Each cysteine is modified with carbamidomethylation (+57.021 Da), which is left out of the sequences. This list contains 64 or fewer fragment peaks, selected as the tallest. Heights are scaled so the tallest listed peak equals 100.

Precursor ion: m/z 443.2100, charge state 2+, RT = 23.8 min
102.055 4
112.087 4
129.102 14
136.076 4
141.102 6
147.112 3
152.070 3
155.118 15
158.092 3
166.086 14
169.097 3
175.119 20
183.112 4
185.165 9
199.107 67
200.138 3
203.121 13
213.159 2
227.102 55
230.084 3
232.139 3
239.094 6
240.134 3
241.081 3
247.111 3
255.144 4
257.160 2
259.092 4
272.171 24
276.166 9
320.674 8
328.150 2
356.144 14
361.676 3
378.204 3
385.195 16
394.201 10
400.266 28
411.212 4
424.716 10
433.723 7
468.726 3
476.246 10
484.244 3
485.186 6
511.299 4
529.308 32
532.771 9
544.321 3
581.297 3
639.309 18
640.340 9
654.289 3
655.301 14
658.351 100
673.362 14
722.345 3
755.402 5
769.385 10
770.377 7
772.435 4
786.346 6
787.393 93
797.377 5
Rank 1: VM[+15.9949]YAETR
Confidence: 0.90
Molecular formula: C37H60N10O13S
Calculated monoisotopic mass: 884.4062 Da
Mass error: -0.9 ppm
Matched intensity: 12%
Cleavages seen: 5 of 6
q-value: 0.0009
Order not shown by the fragments: A4-E5
Fragment ions:
102.055 4 E immonium
112.087 4 R-NH3 immonium
129.102 14 unassigned
136.076 4 Y immonium
141.102 6 unassigned
147.112 3 unassigned
152.070 3 unassigned
155.118 15 unassigned
158.092 3 y1-NH3
166.086 14 unassigned
169.097 3 unassigned
175.119 20 y1
183.112 4 b2-CH4SO
185.165 9 unassigned
199.107 67 unassigned
200.138 3 unassigned
203.121 13 unassigned
213.159 2 unassigned
227.102 55 unassigned
230.084 3 unassigned
232.139 3 unassigned
239.094 6 unassigned
240.134 3 unassigned
241.081 3 unassigned
247.111 3 b2
255.144 4 unassigned
257.160 2 unassigned
259.092 4 unassigned
272.171 24 unassigned
276.166 9 y2
320.674 8 unassigned
328.150 2 unassigned
356.144 14 unassigned
361.676 3 unassigned
378.204 3 unassigned
385.195 16 unassigned
394.201 10 unassigned
400.266 28 unassigned
411.212 4 precursor-CH4SO(2+)
424.716 10 unassigned
433.723 7 unassigned
468.726 3 unassigned
476.246 10 y4
484.244 3 unassigned
485.186 6 unassigned
511.299 4 unassigned
529.308 32 unassigned
532.771 9 unassigned
544.321 3 unassigned
581.297 3 unassigned
639.309 18 y5
640.340 9 unassigned
654.289 3 unassigned
655.301 14 unassigned
658.351 100 unassigned
673.362 14 unassigned
722.345 3 y6-CH4SO
755.402 5 unassigned
769.385 10 unassigned
770.377 7 unassigned
772.435 4 unassigned
786.346 6 y6
787.393 93 unassigned
797.377 5 unassigned

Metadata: Sample organism: Marchantia polymorpha. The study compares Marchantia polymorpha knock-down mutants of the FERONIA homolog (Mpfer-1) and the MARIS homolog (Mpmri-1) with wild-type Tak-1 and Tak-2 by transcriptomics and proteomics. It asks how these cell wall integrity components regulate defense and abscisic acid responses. Experimental condition: run type: fraction series; material: thallus with rhizoids; pooled conditions: Tak-1, Tak-2, Mpfer-1, Mpmri-1; extract: strong cation exchange fractionation; fraction: SCX fraction 6. Protease: trypsin. Tandem mass spectra were obtained on Q Exactive Plus by means of HCD fragmentation.